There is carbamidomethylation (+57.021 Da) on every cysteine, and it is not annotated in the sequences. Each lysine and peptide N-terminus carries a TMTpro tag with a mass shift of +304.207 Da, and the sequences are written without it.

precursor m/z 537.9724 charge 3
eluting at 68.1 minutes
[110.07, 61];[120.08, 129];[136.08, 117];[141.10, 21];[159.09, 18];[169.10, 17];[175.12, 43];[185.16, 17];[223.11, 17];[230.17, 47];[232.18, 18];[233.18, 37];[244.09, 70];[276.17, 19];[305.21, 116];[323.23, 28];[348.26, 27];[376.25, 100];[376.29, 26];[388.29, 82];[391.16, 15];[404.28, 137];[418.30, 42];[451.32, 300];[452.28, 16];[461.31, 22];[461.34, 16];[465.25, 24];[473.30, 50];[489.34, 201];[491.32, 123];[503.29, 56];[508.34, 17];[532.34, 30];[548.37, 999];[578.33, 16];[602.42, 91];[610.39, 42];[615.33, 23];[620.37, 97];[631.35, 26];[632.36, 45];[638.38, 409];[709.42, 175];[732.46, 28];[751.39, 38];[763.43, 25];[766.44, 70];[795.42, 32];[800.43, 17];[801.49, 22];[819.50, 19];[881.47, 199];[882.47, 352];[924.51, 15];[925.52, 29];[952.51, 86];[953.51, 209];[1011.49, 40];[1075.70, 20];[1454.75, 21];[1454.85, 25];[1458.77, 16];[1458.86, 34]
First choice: ALIESYQNLTR
Match confidence: 0.90
Modified residues: only the fixed ones
Molecular formula: C65[13C]7H119N17[15N]2O22
Monoisotopic mass: 1610.8953 Da
Intensity explained: 15%
Cleavages seen: 7 of 10
Protein match: Abl interactor 1 (Abi1, Q9QZM5)
Location: 18-28
Observed mass: 1610.895 Da
Fragment assignments: 175.12 (y1), 276.17 (y2), 503.29 (y4), 631.35 (y5), 376.25 (b1), 489.34 (b2), 602.42 (b3), 348.26 (a1), 461.34 (a2), 136.08 (imm. Y), 305.21 (whole tag)
Probable co-eluting peptide: VSFAGDAIPK/3 at m/z 538.32, with 451.32 (y1), 491.32 (b2), 548.37 (y2), 638.38 (b3), 709.42 (b4), 766.44 (b5), 881.47 (b6), 952.51 (b7)

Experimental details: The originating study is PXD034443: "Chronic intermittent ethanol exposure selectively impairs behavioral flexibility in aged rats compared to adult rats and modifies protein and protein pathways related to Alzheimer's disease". This one is from Rattus norvegicus. Conditions of this sample: material: hippocampus; time: aged (70 weeks old at start); tmt mix: ethanol gavage and water gavage rats; fraction: 9. Digested with trypsin. The experiment used Q Exactive HF as its mass spectrometer.